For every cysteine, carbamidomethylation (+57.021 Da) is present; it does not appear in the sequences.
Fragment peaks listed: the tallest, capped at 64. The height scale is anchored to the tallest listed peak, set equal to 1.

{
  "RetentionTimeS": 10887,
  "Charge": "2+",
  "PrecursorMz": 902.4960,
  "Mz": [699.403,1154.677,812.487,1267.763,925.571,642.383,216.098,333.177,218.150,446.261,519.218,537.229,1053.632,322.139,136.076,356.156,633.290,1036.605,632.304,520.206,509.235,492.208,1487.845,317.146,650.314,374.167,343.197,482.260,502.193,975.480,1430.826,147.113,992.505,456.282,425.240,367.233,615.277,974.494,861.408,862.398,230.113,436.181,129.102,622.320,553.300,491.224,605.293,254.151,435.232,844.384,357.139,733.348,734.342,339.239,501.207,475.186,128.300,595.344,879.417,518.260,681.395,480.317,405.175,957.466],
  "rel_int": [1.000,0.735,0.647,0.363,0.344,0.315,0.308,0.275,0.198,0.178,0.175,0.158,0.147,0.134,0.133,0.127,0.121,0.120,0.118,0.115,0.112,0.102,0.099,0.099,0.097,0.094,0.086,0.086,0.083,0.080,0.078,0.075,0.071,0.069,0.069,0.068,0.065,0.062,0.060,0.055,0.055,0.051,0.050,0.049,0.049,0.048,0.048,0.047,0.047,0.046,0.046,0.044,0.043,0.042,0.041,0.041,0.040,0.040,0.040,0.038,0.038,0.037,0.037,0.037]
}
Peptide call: TNTGYITQIIGPVIDAK [0.99]
Modifications: none
Molecular formula: C81H134N20O26
Calculated mass: 1802.9778 Da
Bonds covered: 14 of 16
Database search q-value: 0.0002
Observed mass: 1802.977 Da
Annotated peaks: 147.113 [y1], 218.150 [y2], 333.177 [y3], 446.261 [y4], 642.383 [y6], 699.403 [y7], 812.487 [y8], 925.571 [y9], 1053.632 [y10], 1154.677 [y11], 1267.763 [y12], 1430.826 [y13], 1487.845 [y14], 216.098 [b2], 317.146 [b3], 374.167 [b4], 537.229 [b5], 650.314 [b6], 879.417 [b8], 992.505 [b9], 129.102 [y1-H2O], 681.395 [y7-H2O], 1036.605 [y10-NH3], 356.156 [b4-H2O], 357.139 [b4-NH3], 519.218 [b5-H2O], 520.206 [b5-NH3], 632.304 [b6-H2O], 633.290 [b6-NH3], 733.348 [b7-H2O], 734.342 [b7-NH3], 861.408 [b8-H2O], 862.398 [b8-NH3], 974.494 [b9-H2O], 975.480 [b9-NH3], 509.235 [a5], 622.320 [a6], 230.113 [internal TQ], 254.151 [internal GPV], 322.139 [internal TGY], 343.197 [internal ITQ], 367.233 [internal IGPV], 425.240 [internal PVID], 436.181 [internal NTGY], 456.282 [internal ITQI], 136.076 [imm(Y)]

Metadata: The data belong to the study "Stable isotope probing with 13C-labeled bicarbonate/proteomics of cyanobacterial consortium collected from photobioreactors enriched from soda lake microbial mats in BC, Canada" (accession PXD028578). This sample is of Phormidium sp. OSCR origin. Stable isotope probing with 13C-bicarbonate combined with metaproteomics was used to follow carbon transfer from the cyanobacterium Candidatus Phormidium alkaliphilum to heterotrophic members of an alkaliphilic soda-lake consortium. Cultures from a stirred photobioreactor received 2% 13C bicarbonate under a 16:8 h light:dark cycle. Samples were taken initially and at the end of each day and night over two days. Enzymatic digestion was performed using trypsin. Fragmentation was carried out by HCD, with Q Exactive as the instrument.